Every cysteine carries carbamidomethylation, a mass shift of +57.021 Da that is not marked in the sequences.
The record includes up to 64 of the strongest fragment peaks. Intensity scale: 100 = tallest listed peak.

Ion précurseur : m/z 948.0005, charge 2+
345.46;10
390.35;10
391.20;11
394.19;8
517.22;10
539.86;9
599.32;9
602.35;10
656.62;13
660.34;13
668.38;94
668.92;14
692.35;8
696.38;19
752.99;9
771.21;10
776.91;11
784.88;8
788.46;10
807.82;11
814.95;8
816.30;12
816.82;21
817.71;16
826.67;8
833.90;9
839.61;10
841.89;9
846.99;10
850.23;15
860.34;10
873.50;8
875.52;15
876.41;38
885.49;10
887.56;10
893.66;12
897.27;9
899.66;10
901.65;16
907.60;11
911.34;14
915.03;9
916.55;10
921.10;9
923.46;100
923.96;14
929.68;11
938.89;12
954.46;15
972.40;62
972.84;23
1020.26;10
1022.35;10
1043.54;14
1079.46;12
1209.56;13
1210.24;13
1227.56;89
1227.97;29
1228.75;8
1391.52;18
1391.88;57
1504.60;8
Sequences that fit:
#1 VYQLPSQGVPSAPPAQQK	good
Modifications: none; Precursor error: -4.4 ppm; Intensity explained: 49%; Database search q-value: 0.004; Source protein: FCP1 homology domain-containing protein (AB1Y20_010666, A0AB34IS25); Position in protein: 140-157; Observed mass: 1893.986 Da
Fragment annotation:
668.38  y6
826.67  y8
923.46  y9
1079.46  y11
1391.88  y14
696.38  y14(2+)
1504.60  y15
752.99  y15(2+)
391.20  b3
816.30  b7
873.50  b8
972.40  b9
1227.56  b12
954.46  b9-18
1209.56  b12-18
660.34  a6
788.46  a7
938.89  precursor-18(2+)

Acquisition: Species sampled: Prymnesium parvum. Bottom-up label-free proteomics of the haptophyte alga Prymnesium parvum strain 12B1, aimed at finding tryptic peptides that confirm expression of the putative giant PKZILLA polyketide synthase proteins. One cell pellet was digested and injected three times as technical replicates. Proteins were subjected to digestion with trypsin. Fragmentation: CID; instrument: Orbitrap Fusion. Fragments were measured at unit resolution, so match them within 0.5 m/z.